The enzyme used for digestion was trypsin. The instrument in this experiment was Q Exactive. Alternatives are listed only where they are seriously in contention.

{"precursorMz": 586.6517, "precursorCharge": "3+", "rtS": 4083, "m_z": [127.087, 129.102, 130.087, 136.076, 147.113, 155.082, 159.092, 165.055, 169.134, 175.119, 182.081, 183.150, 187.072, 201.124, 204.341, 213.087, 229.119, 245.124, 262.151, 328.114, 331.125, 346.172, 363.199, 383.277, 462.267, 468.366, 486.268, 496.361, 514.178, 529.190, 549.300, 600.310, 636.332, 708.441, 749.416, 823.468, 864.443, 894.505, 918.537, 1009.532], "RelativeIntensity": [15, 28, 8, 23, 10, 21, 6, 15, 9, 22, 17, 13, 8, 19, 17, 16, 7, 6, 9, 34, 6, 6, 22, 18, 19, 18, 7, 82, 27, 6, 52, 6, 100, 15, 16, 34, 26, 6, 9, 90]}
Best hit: RILLPDDADLSSVTSR
Confidence: 99%
Competing matches: n/a
Monoisotopic mass: 1756.9319 Da | Residues the ladder does not order: R1-L3, P5-D6
Peak labels: 127.087 = b2-NH3(2+), 175.119 = y1, 187.072 = int. DA, 201.124 = int. LS, 213.087 = int. PD, 229.119 = int. DL, 245.124 = y2-NH3, 262.151 = y2, 328.114 = int. PDD, 346.172 = y3-NH3, 363.199 = y3, 383.277 = b3, 462.267 = y4, 468.366 = a4, 496.361 = b4, 514.178 = int. PDDAD, 549.300 = y5, 636.332 = y6, 708.441 = b6, 749.416 = y7, 823.468 = b7, 864.443 = y8, 894.505 = b8, 1009.532 = b9